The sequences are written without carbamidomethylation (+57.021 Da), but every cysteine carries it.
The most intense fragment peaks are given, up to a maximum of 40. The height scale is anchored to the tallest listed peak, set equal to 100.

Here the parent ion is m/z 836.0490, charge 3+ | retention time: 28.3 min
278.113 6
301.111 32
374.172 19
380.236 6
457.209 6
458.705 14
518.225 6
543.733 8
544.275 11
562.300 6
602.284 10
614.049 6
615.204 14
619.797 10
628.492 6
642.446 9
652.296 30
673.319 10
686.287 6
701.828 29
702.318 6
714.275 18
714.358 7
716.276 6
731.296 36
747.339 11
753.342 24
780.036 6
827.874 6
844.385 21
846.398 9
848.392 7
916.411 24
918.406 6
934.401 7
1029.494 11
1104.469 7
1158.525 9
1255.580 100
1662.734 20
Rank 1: GNEMAEVLMEFPELYTEMSGTK, highly likely
Formula: C108H168N24O38S3; Taxon: Saccharomyces cerevisiae; Observed mass: 2505.125 Da
Assignments:
mz,ion
652.296,y6
753.342,y7
916.411,y8
458.705,y8++
1029.494,y9
1158.525,y10
1255.580,y11
701.828,y12++
1662.734,y14
301.111,b3
731.296,b7
844.385,b8
1104.469,b10
615.204,b6-NH3
714.275,b7-NH3
374.172,internal LME

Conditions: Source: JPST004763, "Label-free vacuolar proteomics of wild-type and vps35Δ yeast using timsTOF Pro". Biological source: Saccharomyces cerevisiae. The sample: strain: BY4741; material: isolated vacuoles; genotype: vps35 deletion; time: stationary phase. Peptides were produced with trypsin as the protease. Note that the instrument was timsTOF Pro.